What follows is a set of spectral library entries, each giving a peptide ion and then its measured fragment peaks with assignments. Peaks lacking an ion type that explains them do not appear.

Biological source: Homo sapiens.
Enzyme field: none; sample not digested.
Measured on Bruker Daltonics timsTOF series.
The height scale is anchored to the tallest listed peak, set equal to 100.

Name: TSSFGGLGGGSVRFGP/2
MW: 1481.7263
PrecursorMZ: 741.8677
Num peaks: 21
405.171 6 b4-H2O
462.194 6 b5-H2O
476.254 8 y4
519.216 4 b6-H2O
537.225 5 b6
575.323 6 y5
622.316 14 a7
632.300 7 b7-H2O
650.310 14 b7
662.351 7 y6
689.320 7 b8-H2O
719.374 16 y7
776.400 36 y8
833.423 100 y9
890.404 12 b11-H2O
946.484 23 y10
1003.524 29 y11
1060.547 55 y12
1163.570 4 b13
1207.611 14 y13
1294.642 15 y14
Estimated probability: 99%

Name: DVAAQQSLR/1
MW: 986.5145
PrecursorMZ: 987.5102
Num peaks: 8
288.197 10 y2
613.287 16 b6
631.344 12 y5
683.316 19 b7-NH3
756.405 27 y7-NH3
795.389 11 b8-H2O
872.486 77 y8
970.464 100 prec-NH3
Estimated probability: 90%

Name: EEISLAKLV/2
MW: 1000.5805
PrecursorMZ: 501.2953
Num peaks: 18
231.096 10 a2
259.093 10 b2
359.259 22 y3
372.172 7 b3
385.244 7 int. ISLA
400.249 7 int. SLAK
426.306 5 int. LAKL
430.298 16 y4
441.191 14 b4-H2O
543.381 17 y5
554.277 20 b5-H2O
612.410 8 y6-H2O
625.315 10 b6-H2O
630.413 100 y6
643.336 6 b6
743.499 46 y7
854.529 6 y8-H2O
884.499 6 b8
Estimated probability: 99%

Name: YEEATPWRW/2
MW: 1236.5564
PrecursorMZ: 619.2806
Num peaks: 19
265.114 11 a2
293.109 19 b2
322.665 4 y4++
394.153 5 a3
422.151 21 b3
473.230 3 y7++
493.192 16 b4
528.748 4 y8-H2O++
547.268 3 y3
566.244 5 a5
594.233 19 b5
610.270 11 prec-H2O++
644.325 100 y4
727.374 3 y5-H2O
745.374 62 y5
816.408 88 y6
927.436 8 y7-H2O
945.454 99 y7
1074.503 22 y8
Estimated probability: 99%

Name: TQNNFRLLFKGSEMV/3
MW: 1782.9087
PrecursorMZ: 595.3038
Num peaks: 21
437.716 1 b7++
589.633 2 prec-NH3+++
590.310 4 y10++
650.321 2 y6
663.865 2 y11++
720.880 3 y12++
759.398 4 b13-H2O++
768.401 8 b13++
797.379 5 y7
824.907 3 b14-H2O++
832.926 2 y14-H2O++
910.458 1 y8
987.527 3 b8
1134.609 2 b9
1535.763 5 b13
1537.794 8 y13-NH3
1554.802 100 y13
1665.825 13 y14-NH3
1666.828 27 b14
1682.876 10 y14
1783.893 51 prec
Estimated probability: 99%

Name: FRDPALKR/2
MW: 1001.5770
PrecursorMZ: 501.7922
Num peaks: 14
287.145 1 b2-NH3
402.172 1 b3-NH3
419.198 6 b3
559.288 1 a5
567.352 2 y5-NH3
584.383 15 y5
587.288 2 b5
672.375 3 a6
681.395 1 y6-H2O
699.408 5 y6
700.372 2 b6
828.467 7 b7
838.482 2 y7-NH3
1002.575 100 prec
Estimated probability: 99%